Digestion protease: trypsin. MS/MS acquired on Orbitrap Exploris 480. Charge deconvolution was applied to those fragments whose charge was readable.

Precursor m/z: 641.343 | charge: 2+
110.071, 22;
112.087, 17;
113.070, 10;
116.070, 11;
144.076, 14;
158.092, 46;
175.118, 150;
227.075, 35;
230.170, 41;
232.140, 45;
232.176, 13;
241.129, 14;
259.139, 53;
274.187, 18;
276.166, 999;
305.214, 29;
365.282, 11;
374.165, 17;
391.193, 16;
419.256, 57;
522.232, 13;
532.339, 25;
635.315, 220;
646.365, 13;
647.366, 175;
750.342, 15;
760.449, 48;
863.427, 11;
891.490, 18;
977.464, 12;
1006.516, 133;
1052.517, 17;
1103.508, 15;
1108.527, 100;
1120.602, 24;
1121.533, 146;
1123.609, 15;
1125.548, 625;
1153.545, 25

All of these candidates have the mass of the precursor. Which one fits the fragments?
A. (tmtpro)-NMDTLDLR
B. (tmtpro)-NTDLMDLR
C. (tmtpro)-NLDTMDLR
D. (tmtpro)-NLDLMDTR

The answer is D, (tmtpro)-NLDLMDTR.

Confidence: firm
Assignments: 175.118 (y(1)) | 276.166 (y(2)) | 391.193 (y(3)) | 522.232 (y(4)) | 635.315 (y(5)) | 750.342 (y(6)) | 863.427 (y(7)) | 419.256 (b(1)) | 532.339 (b(2)) | 647.366 (b(3)) | 760.449 (b(4)) | 891.490 (b(5)) | 1006.516 (b(6)) | 158.092 (y(1)-NH3) | 259.139 (y(2)-NH3) | 374.165 (y(3)-NH3) | 112.087 (imm(R-NH3)) | 305.214 (cleaved tag)